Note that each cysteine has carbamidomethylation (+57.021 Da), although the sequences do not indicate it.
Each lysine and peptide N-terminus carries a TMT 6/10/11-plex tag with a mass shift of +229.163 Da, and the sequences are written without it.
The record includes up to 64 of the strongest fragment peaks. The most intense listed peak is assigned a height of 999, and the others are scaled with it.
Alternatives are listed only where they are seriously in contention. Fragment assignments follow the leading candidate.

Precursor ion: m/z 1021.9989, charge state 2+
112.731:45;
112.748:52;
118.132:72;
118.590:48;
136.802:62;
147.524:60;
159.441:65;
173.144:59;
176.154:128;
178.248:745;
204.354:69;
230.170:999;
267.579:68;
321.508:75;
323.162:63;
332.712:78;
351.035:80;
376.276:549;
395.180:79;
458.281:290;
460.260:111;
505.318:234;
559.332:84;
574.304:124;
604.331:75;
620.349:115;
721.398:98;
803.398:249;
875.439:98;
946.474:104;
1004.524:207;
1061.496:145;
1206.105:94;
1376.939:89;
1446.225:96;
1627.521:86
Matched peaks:
m/z 376.276: y1
m/z 505.318: y2
m/z 620.349: y3
m/z 460.260: b2
m/z 875.439: b6
m/z 946.474: b7
m/z 1061.496: b8
m/z 230.170: whole tag
Matches: {"TEGTQEADQYADEK": "secure, 99%"}
Elemental formula: C80[13C]8H137N19[15N]2O34
Calculated monoisotopic mass: 2041.9846 Da
Precursor error: -0.7 ppm
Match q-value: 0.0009
From protein: A-kinase anchor protein 12 (AKAP12, Q02952)
Protein's organism: Homo sapiens

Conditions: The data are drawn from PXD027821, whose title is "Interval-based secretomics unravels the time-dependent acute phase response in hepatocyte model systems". Origin (species): Homo sapiens. The sample: material: secretome (cell culture supernatant). Protein cleavage by trypsin. Note that the instrument was Q Exactive.